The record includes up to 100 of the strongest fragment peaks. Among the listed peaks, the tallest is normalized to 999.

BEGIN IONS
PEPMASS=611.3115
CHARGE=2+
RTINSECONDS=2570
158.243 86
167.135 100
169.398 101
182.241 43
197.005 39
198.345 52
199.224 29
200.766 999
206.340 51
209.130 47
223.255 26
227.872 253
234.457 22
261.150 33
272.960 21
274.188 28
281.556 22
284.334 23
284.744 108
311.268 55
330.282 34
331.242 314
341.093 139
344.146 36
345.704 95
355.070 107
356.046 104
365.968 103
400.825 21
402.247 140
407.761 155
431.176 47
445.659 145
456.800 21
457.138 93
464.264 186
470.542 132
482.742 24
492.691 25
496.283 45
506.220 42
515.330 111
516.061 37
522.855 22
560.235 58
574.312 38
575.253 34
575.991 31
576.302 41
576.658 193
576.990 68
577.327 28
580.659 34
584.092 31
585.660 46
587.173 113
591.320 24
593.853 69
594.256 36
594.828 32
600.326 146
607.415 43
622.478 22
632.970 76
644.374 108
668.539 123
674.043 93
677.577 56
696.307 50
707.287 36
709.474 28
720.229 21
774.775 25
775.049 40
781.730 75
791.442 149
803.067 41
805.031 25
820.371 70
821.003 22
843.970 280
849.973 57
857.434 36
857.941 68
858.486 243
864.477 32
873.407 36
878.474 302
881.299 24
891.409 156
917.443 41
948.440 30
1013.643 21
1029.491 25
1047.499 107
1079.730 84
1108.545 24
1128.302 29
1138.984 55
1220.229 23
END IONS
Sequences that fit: {"DDISFELAGVR": "near certain, 99%"}
PTMs: none
Monoisotopic mass: 1220.6037 Da
Intensity explained: 18%
Cleavages seen: 9 of 10
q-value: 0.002
Measured neutral mass: 1220.608 Da
Identified fragments: 274.188 is y2+ | 344.146 is b3+ | 402.247 is y4+ | 431.176 is b4+ | 496.283 is y9++ | 515.330 is y5+ | 560.235 is b5-H2O+ | 644.374 is y6+ | 707.287 is b6+ | 791.442 is y7+ | 820.371 is b7+ | 873.407 is b8-H2O+ | 878.474 is y8+ | 891.409 is b8+ | 948.440 is b9+ | 1029.491 is b10-H2O+ | 1047.499 is b10+

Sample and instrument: Source organism: Bombyx mori. Enzymatic digestion was performed using trypsin. The instrument in this experiment was LTQ Orbitrap.